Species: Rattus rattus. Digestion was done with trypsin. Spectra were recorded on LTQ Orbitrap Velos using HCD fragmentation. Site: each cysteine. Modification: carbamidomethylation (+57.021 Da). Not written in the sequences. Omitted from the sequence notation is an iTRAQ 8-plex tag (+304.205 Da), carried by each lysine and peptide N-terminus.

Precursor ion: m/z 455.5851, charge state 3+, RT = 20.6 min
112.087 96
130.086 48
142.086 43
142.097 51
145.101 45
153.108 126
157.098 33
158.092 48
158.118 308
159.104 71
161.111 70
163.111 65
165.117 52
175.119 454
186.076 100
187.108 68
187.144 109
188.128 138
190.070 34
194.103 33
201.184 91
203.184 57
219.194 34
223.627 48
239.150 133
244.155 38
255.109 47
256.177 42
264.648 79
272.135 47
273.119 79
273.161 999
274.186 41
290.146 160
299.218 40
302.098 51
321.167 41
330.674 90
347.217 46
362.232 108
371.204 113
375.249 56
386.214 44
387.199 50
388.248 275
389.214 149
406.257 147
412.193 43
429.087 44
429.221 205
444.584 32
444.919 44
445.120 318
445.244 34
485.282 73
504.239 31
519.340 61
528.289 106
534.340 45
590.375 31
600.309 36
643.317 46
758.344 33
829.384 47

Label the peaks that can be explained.
ion	m/z
y1	175.119
y2	290.146
y3^2+	223.627
y4^2+	273.161
y5^2+	330.674
b1	406.257
b2	519.340
b3	590.375
y1-NH3	158.092
y2-H2O	272.135
y2-NH3	273.119
y3-NH3	429.221
y4-NH3	528.289
y4-NH3^2+	264.648
y5-NH3	643.317
y6-NH3	758.344
y7-NH3	829.384
internal VR	256.177
internal ADD	302.098
internal DVR	371.204
Imm-R-NH3	112.087

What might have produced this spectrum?
TLADDVRDR
Reliability: 0.99